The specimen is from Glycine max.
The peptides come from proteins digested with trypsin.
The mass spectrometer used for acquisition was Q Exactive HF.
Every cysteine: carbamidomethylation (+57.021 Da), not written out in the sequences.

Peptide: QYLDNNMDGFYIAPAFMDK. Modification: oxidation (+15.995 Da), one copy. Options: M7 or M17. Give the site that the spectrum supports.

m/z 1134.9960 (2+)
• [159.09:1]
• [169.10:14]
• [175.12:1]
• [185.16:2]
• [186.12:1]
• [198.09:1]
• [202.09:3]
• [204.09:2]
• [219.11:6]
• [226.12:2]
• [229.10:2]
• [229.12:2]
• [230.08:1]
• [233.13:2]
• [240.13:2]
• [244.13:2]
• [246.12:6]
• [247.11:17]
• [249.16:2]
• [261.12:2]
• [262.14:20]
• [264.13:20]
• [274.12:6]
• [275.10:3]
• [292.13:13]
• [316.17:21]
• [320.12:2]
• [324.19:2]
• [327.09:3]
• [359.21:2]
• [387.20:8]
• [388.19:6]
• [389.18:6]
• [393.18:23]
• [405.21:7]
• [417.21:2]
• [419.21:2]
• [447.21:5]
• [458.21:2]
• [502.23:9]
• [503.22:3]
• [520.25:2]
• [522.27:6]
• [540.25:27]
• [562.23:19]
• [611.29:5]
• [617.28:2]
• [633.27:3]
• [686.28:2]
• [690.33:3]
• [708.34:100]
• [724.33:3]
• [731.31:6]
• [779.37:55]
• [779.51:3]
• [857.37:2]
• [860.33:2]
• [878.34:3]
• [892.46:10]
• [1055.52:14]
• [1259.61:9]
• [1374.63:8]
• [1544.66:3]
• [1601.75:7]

The location is M7: QYLDNNM[Oxidation]DGFYIAPAFMDK. y4 at 540.25, y6 at 708.34 and y7 at 779.37 can be explained by M7 but not by M17.

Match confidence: near certain, 99%
Identified fragments:
mz,ion
169.10,internal AP
219.11,internal AF
229.12,internal LD
230.08,internal DN
240.13,internal APA
244.13,y2-H2O
262.14,y2
264.13,a2
274.12,b2-H2O
275.10,b2-NH3
292.13,b2
316.17,internal PAF
320.12,internal DGF
387.20,b3-H2O
388.19,b3-NH3
393.18,y3
405.21,b3
447.21,internal PAFM
502.23,b4-H2O
503.22,b4-NH3
520.25,b4
540.25,y4
562.23,internal PAFMD
611.29,y5
690.33,y6-H2O
708.34,y6
731.31,b6-NH3
779.37,y7
878.34,b7-NH3
892.46,y8
1055.52,y9
1259.61,y11
1374.63,y12
1544.66,b13-NH3